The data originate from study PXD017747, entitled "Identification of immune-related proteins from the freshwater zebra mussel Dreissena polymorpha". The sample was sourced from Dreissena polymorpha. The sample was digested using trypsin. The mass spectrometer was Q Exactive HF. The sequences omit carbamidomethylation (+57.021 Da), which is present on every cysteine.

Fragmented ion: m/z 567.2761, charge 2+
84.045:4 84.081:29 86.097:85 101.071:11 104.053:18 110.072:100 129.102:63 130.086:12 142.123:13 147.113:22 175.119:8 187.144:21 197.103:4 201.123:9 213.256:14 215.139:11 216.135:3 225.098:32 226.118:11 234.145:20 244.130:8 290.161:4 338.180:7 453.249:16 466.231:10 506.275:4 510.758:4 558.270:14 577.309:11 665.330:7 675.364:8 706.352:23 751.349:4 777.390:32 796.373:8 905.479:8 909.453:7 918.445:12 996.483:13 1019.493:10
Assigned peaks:
* 147.11 = y1 +K
* 234.15 = y2 +S
* 466.23 = y4 +TM
* 665.33 = y6 +AQ
* 796.37 = y7 +M
* 909.45 = y8 +L
* 996.48 = y9 +S
* 225.10 = b2 +HS
* 338.18 = b3 +L
* 129.10 = y1-H2O
* 130.09 = y1-NH3
* 216.14 = y2-H2O
* 751.35 = b7-H2O
* 197.10 = a2
* 558.27 = precursor-H2O(2+)
* 201.12 = internal SL
* 84.05 = Q-NH3 immonium
* 84.08 = K-NH3 immonium
* 86.10 = L/I immonium
* 101.07 = Q immonium
* 104.05 = M immonium
* 110.07 = H immonium
Likeliest peptide: HSLMAQTMSK [0.99]
Modifications: none
Calculated monoisotopic mass: 1132.5369 Da
Mass error: +0.7 ppm
Intensity explained: 69%
Backbone bonds with an ion: 7 of 9
Protein match: Arginine kinase (DPMN_086967, A0A9D4KTA2)
Protein positions: 51-60
Protein's organism: Dreissena polymorpha
Observed mass: 1132.538 Da